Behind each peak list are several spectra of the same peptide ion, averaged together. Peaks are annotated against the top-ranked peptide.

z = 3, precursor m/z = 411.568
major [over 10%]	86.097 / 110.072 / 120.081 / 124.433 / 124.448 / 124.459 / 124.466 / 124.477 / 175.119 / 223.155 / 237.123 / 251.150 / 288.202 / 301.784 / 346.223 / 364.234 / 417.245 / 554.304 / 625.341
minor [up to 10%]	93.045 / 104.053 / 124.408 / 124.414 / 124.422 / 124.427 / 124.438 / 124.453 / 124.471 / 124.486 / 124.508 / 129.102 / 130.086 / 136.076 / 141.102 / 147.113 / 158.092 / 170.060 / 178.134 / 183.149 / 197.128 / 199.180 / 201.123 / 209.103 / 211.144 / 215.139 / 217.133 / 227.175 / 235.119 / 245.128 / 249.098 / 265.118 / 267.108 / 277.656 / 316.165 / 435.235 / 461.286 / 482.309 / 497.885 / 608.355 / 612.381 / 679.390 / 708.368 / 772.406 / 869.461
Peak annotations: {"y1+ +R": 175.119, "y2+ +L": 288.202, "y3+ +E": 417.245, "y4+ +H": 554.304, "y4++": 277.656, "y5+ +A": 625.341, "y6+ +F": 772.406, "y7+ +P": 869.461, "y7++": 435.235, "b2+ +HL": 251.150, "b3+ +L": 364.234, "b4+ +P": 461.286, "b5+ +F": 608.355, "b6+ +A": 679.390, "y1-NH3+": 158.092, "b3-H2O+": 346.223, "a2+": 223.155, "LP-CO internal": 183.149, "LL-CO internal": 199.180, "AH internal": 209.103, "LP internal": 211.144, "PF-CO internal": 217.133, "LL internal": 227.175, "PF internal": 245.128, "HE-H2O internal": 249.098, "HE internal": 267.108, "PFA internal": 316.165, "Imm-L/I": 86.097, "Imm-H": 110.072, "Imm-F": 120.081}
Putative peptide: HLLPFAHELR (confidence 0.99)
Modified residues: none
Molecular formula: C58H89N17O13
Monoisotopic mass: 1231.6826 Da
Bond coverage: 8 of 9
Species: Escherichia coli
Order not shown by the fragments: H1-L2

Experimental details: The sample was sourced from Escherichia coli. Fragmentation method: HCD.